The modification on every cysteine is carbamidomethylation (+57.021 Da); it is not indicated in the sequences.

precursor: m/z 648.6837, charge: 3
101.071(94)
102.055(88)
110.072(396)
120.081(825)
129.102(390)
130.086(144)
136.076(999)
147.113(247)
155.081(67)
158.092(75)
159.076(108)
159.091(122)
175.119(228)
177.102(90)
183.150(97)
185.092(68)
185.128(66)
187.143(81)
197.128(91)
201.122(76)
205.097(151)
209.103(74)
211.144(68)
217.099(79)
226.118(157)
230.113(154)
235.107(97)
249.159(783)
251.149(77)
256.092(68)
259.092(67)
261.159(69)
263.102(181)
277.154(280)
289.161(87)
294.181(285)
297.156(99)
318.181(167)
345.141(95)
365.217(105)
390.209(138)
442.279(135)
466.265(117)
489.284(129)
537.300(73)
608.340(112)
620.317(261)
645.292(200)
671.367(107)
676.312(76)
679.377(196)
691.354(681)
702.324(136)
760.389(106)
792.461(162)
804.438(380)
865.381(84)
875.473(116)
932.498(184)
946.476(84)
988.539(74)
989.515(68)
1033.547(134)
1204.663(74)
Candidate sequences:
- IYTPQHAQNVLAAATAFK (prob. 99%)
Modified residues: none
Theoretical neutral mass: 1943.0265 Da
Precursor mass error: +1.4 ppm
Share of listed intensity explained: 52%
Measured neutral mass: 1943.029 Da
Residues the ladder does not order: I1-Y2, T3-Q5, A7-V10
Interpreted peaks:
101.071(94) (imm. Q)
102.055(88) (?)
110.072(396) (imm. H)
120.081(825) (imm. F)
129.102(390) (y1-H2O)
130.086(144) (y1-NH3)
136.076(999) (imm. Y)
147.113(247) (y1)
155.081(67) (?)
158.092(75) (?)
159.076(108) (?)
159.091(122) (?)
175.119(228) (?)
177.102(90) (?)
183.150(97) (?)
185.092(68) (?)
185.128(66) (int. LA)
187.143(81) (?)
197.128(91) (?)
201.122(76) (?)
205.097(151) (?)
209.103(74) (int. HA)
211.144(68) (?)
217.099(79) (?)
226.118(157) (int. PQ)
230.113(154) (?)
235.107(97) (?)
249.159(783) (a2)
251.149(77) (?)
256.092(68) (?)
259.092(67) (?)
261.159(69) (?)
263.102(181) (?)
277.154(280) (b2)
289.161(87) (?)
294.181(285) (y2)
297.156(99) (?)
318.181(167) (?)
345.141(95) (?)
365.217(105) (y3)
390.209(138) (?)
442.279(135) (?)
466.265(117) (y4)
489.284(129) (?)
537.300(73) (y5)
608.340(112) (y6)
620.317(261) (?)
645.292(200) (?)
671.367(107) (y13 2+)
676.312(76) (int. PQHAQN)
679.377(196) (y7)
691.354(681) (?)
702.324(136) (?)
760.389(106) (?)
792.461(162) (y8)
804.438(380) (?)
865.381(84) (?)
875.473(116) (?)
932.498(184) (?)
946.476(84) (?)
988.539(74) (y10-NH3)
989.515(68) (?)
1033.547(134) (?)
1204.663(74) (y12)

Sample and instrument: Derived from Neurospora crassa. Sample conditions: strain: FGSC 2489; genotype: wild type; medium: Vogel's salts, pre-grown on 2% sucrose; treatment: glucomannodextrins; dose: 2 mM; time: 2 minute. The proteins were cleaved with trypsin. Data acquired on Q Exactive.